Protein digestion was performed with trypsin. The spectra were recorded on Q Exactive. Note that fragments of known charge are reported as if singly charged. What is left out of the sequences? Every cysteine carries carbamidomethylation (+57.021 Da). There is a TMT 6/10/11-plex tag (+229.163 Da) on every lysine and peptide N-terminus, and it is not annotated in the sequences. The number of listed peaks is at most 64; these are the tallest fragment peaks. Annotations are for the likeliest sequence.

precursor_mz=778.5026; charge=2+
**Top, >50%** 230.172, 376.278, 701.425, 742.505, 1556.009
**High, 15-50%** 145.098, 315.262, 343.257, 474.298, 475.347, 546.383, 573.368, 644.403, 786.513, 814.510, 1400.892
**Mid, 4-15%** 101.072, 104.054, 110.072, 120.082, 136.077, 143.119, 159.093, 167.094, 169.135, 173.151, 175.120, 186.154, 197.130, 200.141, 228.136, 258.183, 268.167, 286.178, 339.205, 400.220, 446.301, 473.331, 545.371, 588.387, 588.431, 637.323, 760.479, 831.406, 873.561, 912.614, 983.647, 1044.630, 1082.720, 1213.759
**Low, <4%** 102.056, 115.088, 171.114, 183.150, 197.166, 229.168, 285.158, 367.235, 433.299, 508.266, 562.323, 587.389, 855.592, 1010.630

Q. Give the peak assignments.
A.
m/z 104.054: Imm-M
m/z 143.119: int. VA-CO
m/z 169.135: int. PV-CO
m/z 171.114: int. VA
m/z 197.130: int. PV
m/z 228.136: int. VAG
m/z 230.172: whole tag
m/z 268.167: int. GIP
m/z 315.262: a1+
m/z 339.205: int. AGIP
m/z 343.257: b1+
m/z 367.235: int. GIPV
m/z 376.278: y1+
m/z 446.301: a2+
m/z 474.298: b2+
m/z 475.347: y2+
m/z 545.371: a3+
m/z 546.383: y3+
m/z 573.368: b3+
m/z 644.403: b4+
m/z 701.425: b5+
m/z 742.505: y5+
m/z 786.513: a6+
m/z 814.510: b6+
m/z 855.592: y6+
m/z 912.614: y7+
m/z 983.647: y8+
m/z 1010.630: b8+
m/z 1082.720: y9+
m/z 1213.759: y10+
m/z 1556.009: precursor+

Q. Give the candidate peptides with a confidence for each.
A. LMVAGIPVAVK
Match confidence: near certain

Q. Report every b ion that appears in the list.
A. b1, b2, b3, b4, b5, b6 and b8.

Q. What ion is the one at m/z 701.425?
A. m/z 701.425: b5+, the first 5 residues (LMVAG), charge 1+.

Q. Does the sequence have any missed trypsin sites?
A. None.

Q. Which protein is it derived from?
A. Adenosylcobinamide kinase (cobU, Q0K7I3), residues 229 to 239.